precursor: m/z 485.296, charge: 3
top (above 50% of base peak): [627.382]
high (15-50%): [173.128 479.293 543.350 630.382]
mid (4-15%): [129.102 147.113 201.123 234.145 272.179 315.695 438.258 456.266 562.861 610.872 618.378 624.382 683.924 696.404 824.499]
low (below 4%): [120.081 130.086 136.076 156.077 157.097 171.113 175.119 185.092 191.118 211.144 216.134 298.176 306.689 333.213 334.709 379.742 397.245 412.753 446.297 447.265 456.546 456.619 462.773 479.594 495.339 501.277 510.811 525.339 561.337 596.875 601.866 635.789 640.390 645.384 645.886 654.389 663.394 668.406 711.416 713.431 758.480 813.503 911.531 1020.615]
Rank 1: SIERPLKSPLVSK
Conf.: confident, 99%
Alternatives: none
PTMs: none; Formula: C65H116N18O19; Explained intensity: 87%; Cleavages seen: 10 of 12
Identified fragments: y1-H2O 129.102, y1-NH3 130.086, y1 147.113, internal-SP-CO 157.097, a2 173.128, internal-SP 185.092, b2 201.123, internal-PL 211.144, y2-H2O 216.134, y2 234.145, y5^2 272.179, internal-SPL 298.176, y6-H2O^2 306.689, y6^2 315.695, y3 333.213, y7^2 379.742, internal-SPLV 397.245, b7^2 412.753, y4 446.297, b8-H2O^2 447.265, b8^2 456.266, parent-H2O^3 479.293, internal-RPLK 495.339, y5-H2O 525.339, y5 543.350, b10^2 561.337, y10^2 562.861, b11-H2O^2 601.866, b11^2 610.872, y11-H2O^2 618.378, y11^2 627.382, y6 630.382, b12-H2O^2 645.384, b12-H2O^2 iso1 645.886, b12^2 654.389, a6 668.406, y12^2 683.924, b6 696.404, y7 758.480, b7 824.499, b8 911.531

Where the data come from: The sample: run type: standard. Which fragmentation method? HCD. Sample: chemically synthesised peptides.